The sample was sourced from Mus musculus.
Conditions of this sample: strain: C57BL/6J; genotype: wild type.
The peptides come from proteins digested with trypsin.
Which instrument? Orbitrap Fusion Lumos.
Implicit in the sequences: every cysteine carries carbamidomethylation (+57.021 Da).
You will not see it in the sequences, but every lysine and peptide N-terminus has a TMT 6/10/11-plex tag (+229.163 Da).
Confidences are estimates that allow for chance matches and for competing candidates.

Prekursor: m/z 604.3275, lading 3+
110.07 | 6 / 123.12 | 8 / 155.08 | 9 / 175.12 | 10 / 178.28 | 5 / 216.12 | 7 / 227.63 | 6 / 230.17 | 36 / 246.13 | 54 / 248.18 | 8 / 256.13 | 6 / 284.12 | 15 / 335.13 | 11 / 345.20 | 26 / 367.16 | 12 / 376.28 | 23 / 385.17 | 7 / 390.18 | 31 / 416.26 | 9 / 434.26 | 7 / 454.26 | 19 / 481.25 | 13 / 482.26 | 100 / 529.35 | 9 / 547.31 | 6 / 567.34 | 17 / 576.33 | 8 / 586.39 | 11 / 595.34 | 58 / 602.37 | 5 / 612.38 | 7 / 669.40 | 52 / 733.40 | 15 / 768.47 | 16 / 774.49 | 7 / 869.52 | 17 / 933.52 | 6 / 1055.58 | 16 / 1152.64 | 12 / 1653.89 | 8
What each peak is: {"y1 +R": 175.12, "y4 +AGI": 416.26, "y5 +L": 529.35, "y7 +GM(+15.99)": 733.40, "y9 +TV": 933.52, "b1 +D": 345.20, "b2 +H": 482.26, "b3 +I": 595.34, "y6-CH4SO": 612.38, "y7-CH4SO": 669.40, "y8-CH4SO": 768.47, "y9-CH4SO": 869.52, "y11-CH4SO": 1055.58, "y12-CH4SO": 1152.64, "b7-H2O^2": 481.25, "a2": 454.26, "a3": 567.34, "internal PG": 155.08, "internal PGE": 284.12, "internal PGET": 385.17, "imm H": 110.07, "cleaved tag": 230.17}
Top hit: DHIPGETVGM(+15.99)LAGIR - 0.99
Modified residues: oxidation on M10
Precursor error: -0.2 ppm
Backbone bonds with an ion: 8 of 14
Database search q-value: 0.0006
Protein match: Versican core protein (Vcan, Q62059)
Position in protein: 2905-2919
Measured neutral mass: 1809.961 Da